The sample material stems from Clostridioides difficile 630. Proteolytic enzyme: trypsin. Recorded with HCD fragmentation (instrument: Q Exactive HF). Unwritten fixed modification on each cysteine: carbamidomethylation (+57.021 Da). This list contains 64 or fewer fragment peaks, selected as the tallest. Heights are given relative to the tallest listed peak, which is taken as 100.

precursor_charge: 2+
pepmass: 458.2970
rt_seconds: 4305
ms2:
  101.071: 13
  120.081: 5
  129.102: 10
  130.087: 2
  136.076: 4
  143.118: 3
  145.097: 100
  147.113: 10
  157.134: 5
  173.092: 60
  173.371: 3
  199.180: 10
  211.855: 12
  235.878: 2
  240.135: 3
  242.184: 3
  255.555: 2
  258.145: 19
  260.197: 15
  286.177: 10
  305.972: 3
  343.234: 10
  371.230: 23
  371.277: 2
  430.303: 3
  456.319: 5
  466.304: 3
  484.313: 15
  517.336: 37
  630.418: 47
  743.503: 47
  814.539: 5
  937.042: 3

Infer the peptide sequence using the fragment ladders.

The precursor ion (m/z 458.2970, charge 2+) has a neutral mass of 914.579 Da.

Here is the y series, read from the C-terminus and starting from water plus a proton (19.018):
y1 147.113: +128.095 = K
y2 260.197: +113.084 = L/I
y4 430.303: +170.106 = possibly A + V, or G + L/I
y5 517.336: +87.033 = S
y6 630.418: +113.082 = L/I
y7 743.503: +113.085 = L/I
y8 814.539: +71.036 = A
MH+ minus the last y ion: 101.05 = T

b ladder, read from the N-terminal end, beginning with a proton (1.007):
b2 173.092: +172.085 = possibly A + T
b3 286.177: +113.085 = L/I

Reading, N- to C-terminus: TALLS[gap 170.106]LK (unresolved stretches are given as masses). Mass does not tell L from I, so L stands for either.

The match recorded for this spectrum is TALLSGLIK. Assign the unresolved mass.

Gap 170.106 -> GL (170.106)
Calculated mass 914.580 Da; observed 914.579 Da.

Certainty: 99%
Assigned peaks: y1-H2O = 129.102 | y1-NH3 = 130.087 | a2 = 145.097 | y1 = 147.113 | b2 = 173.092 | int LSG-H2O = 240.135 | y2-H2O = 242.184 | int LSG = 258.145 | y2 = 260.197 | b3 = 286.177 | int LLSG = 371.230 | y4 = 430.303 | y5 = 517.336 | y6 = 630.418 | y7 = 743.503 | y8 = 814.539